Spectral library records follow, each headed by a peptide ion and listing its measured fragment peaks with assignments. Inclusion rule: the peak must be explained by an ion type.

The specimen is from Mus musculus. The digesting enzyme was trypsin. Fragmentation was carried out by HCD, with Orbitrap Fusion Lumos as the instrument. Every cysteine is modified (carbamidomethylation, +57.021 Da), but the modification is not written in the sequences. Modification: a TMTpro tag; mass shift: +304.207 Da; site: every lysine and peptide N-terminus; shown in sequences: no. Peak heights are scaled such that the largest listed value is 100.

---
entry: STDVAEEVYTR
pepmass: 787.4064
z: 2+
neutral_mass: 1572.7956
moz: [102.055,136.075,158.092,175.119,259.140,300.155,305.214,392.244,422.203,439.229,538.298,608.321,667.341,707.390,778.419,867.418,907.473,966.489,1036.516,1081.510,1135.576,1182.559]
rel_int: [5,10,6,35,13,23,13,14,11,8,40,50,32,33,28,19,27,100,43,16,18,20]
ann: ["immonium E","immonium Y","y1-NH3","y1","y2-NH3","int VAE","cleaved tag","b1","y3-NH3","y3","y4","b3","y5","b4","b5","y7","b6","y8","b7","y9","b8","y10"]
Match probability: 0.99

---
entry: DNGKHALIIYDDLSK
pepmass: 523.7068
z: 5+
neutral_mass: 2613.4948
moz: [110.071,136.076,199.181,201.123,227.176,269.679,305.214,394.124,411.240,420.242,448.934,451.320,486.629,538.352,580.838,617.019,655.361,672.898,729.439,785.981]
rel_int: [24,24,4,4,4,8,12,6,100,13,84,57,46,80,10,6,9,15,6,4]
ann: ["immonium H","immonium Y","int LI-CO","int LS","int LI","y2++","cleaved tag","int YDD","b6+++","b1","b7+++","y1","b8+++","y2","b5++","b11+++","b12+++","b7++","b8++","b9++"]
Match probability: 0.99

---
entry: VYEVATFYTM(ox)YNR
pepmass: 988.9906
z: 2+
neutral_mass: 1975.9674
moz: [120.081,136.076,158.092,175.119,272.135,289.162,305.215,376.288,404.283,435.199,452.226,567.348,636.311,668.394,696.390,767.463,795.458,799.374,866.494,946.443,949.534,956.993,967.543,1086.621,1096.602,1114.617,1118.526,1217.595,1346.642,1509.704]
rel_int: [5,9,6,27,8,5,30,31,70,8,8,18,5,5,42,9,25,7,20,7,12,100,19,6,7,5,22,25,15,39]
ann: ["immonium F","immonium Y","y1-NH3","y1","y2-NH3","y2","cleaved tag","a1","b1","y3-NH3","y3","b2","y5-CH4SO","a3","b3","a4","b4","y6-CH4SO","b5","y7-CH4SO","b6-H2O","precursor-CH4SO++","b6","a7","b7-H2O","b7","y9-CH4SO","y10-CH4SO","y11-CH4SO","y12-CH4SO"]
Match probability: 0.99

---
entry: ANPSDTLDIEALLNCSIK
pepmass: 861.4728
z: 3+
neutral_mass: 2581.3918
moz: [451.320,490.295,564.403,629.280,651.435,674.381,789.407,872.447,890.457,925.511,1118.564]
rel_int: [100,57,22,16,28,21,45,18,23,38,60]
ann: ["y1","b2","y2","int PSDTLD","y3","b4","b5","b6-H2O","b6","y5","b8"]
Match probability: 0.99